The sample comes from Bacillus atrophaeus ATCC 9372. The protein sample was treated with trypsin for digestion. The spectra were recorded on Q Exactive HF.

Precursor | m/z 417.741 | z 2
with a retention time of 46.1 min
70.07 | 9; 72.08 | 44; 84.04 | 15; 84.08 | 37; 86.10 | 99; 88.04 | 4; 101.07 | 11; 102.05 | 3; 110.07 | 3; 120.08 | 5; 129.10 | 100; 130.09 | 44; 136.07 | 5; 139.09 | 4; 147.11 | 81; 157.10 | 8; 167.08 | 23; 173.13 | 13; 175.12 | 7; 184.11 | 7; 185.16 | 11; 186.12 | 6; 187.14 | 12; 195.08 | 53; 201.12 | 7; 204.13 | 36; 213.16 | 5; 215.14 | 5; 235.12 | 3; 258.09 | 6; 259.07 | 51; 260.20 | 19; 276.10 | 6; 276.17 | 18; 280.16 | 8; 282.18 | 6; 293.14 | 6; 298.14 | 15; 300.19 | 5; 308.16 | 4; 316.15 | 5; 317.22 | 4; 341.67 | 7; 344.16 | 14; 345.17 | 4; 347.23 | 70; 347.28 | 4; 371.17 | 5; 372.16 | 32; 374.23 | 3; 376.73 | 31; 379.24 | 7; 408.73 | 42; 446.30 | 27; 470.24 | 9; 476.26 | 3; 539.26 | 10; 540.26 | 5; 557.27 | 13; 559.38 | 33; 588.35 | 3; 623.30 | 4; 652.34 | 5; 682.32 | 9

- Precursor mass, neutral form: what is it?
  833.467 Da, which is the difference m/z − 1.00728 multiplied by 2.

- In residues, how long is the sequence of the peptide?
  Length: 7 residues.

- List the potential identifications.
  QM[+15.9949]LVSIK
Est. probability: 99%

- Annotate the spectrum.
  imm. V (72.08); imm. Q-NH3 (84.04); imm. K-NH3 (84.08); imm. L/I (86.10); a1 (101.07); y1-H2O (129.10); y1-NH3 (130.09); y1 (147.11); SI-CO internal (173.13); LV-CO internal (185.16); SI internal (201.12); LV internal (213.16); y4-NH3 2+ (215.14); b2-H2O (258.09); b2-NH3 (259.07); y2 (260.20); b2 (276.10); LVS-H2O internal (282.18); LVS internal (300.19); y3 (347.23); b3-H2O (371.17); b3-NH3 (372.16); parent-H2O 2+ (408.73); y4 (446.30); b4-H2O (470.24); b5-H2O (557.27); y5 (559.38)

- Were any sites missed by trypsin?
  None present.

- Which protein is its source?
  Spore coat protein (BATR1942_02180, A0ABM5LUP9), residues 100 to 106.

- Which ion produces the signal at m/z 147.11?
  m/z 147.11 is due to y1, that is, the last residue (K), charge 1+.